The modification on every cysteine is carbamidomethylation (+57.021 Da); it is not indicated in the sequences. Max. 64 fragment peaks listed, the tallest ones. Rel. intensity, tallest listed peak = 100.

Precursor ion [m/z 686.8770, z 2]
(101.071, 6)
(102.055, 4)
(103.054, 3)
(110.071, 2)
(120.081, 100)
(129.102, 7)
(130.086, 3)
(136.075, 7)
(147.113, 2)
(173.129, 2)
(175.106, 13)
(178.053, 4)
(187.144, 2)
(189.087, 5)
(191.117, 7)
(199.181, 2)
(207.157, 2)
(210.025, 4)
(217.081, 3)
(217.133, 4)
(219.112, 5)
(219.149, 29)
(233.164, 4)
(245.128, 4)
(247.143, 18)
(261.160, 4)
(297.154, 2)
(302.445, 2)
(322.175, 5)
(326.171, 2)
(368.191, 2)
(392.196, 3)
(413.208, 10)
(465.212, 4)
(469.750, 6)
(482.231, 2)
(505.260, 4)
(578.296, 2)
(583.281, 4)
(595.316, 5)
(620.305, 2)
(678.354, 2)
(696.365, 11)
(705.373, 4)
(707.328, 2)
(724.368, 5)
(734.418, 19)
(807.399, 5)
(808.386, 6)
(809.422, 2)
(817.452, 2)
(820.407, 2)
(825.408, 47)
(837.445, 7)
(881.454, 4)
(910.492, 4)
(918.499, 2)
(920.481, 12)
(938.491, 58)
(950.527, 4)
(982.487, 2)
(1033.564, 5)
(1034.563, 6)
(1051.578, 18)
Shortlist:
#1 TPGAAANLELIFVG (very likely)
Mods: none | Formula: C63H101N15O19 | Monoisotopic mass: 1371.7398 Da | Error: -0.3 ppm | Intensity explained: 68% | Backbone bonds with an ion: 6 of 13 | Residues the ladder does not order: T1-N7, V13-G14
Identified fragments: imm E (102.055); imm F (120.081); y2 (175.106); int FV-28 (219.149); int IF-28 (233.164); int FV (247.143); int IF (261.160); int PGAA (297.154); y3 (322.175); int PGAAA (368.191); int PGAAAN (482.231); b7 (583.281); b8 (696.365); b9-18 (807.399); b9-17 (808.386); b9 (825.408); a10 (910.492); b10-18 (920.481); b10 (938.491); b11-18 (1033.564); b11-18 M+1 (1034.563); b11 (1051.578)

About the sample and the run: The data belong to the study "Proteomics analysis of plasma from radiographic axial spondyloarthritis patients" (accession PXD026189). Biological source: Homo sapiens. Sample conditions: material: depleted plasma; treatment: adalimumab; clinical group: axial spondyloarthritis, non-responder. Digestion enzyme: trypsin. Run on Q Exactive HF.